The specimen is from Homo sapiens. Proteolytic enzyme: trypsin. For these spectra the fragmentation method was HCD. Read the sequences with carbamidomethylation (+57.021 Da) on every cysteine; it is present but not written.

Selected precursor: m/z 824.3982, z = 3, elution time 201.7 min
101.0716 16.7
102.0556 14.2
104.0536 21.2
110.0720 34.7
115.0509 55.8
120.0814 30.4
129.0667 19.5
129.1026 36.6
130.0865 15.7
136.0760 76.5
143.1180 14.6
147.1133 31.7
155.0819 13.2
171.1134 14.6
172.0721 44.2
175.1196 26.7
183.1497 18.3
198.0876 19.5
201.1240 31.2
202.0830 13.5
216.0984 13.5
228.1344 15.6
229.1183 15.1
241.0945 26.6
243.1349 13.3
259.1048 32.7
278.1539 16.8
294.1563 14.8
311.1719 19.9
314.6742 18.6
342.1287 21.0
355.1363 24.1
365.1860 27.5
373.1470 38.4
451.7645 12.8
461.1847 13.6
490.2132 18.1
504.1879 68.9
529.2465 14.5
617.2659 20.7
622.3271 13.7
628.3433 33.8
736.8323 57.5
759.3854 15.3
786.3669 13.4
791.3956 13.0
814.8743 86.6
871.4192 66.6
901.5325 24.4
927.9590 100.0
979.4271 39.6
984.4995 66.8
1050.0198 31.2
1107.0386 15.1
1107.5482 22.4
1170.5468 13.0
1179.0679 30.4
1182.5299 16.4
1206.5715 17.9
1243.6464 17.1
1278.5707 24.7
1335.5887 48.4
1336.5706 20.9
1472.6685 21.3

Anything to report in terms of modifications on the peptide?
Yes. On the peptide: carbamylation on the N-terminus.

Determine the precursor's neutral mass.
2470.173 Da = 3 × (m/z − 1.00728).

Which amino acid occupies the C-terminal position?
K, that is, lysine.

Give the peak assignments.
y1 at 147.1133, y2 at 278.1539, y3 at 365.1860, y8 at 979.4271, y8²⁺ at 490.2132, y11 at 1278.5707, y12 at 1335.5887, y13 at 1472.6685, y13²⁺ at 736.8323, y14²⁺ at 786.3669, y15²⁺ at 814.8743, y16²⁺ at 871.4192, y17²⁺ at 927.9590, y18²⁺ at 984.4995, y19²⁺ at 1050.0198, y20²⁺ at 1107.0386, y22²⁺ at 1179.0679, b1 at 115.0509, b2 at 172.0721, b3 at 259.1048, b4 at 373.1470, b5 at 504.1879, b6 at 617.2659, y1-H2O at 129.1026, y1-NH3 at 130.0865, y22-NH3²⁺ at 1170.5468, b3-H2O at 241.0945, b4-H2O at 355.1363, int IG-CO at 143.1180, int GP at 155.0819, int IG at 171.1134, int EV-CO at 201.1240, int SN at 202.0830, int EV at 229.1183, int GVH at 294.1563, E immonium at 102.0556, M immonium at 104.0536, H immonium at 110.0720, y20²⁺ isotope at 1107.5482

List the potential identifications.
(carb)-AGSNMLLIGVHGPTTPCEEVSMK
Certainty: near certain
Not ruled out: none in contention

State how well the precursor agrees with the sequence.
Referenced to the computed m/z of 824.3958, the error is +3.0 ppm.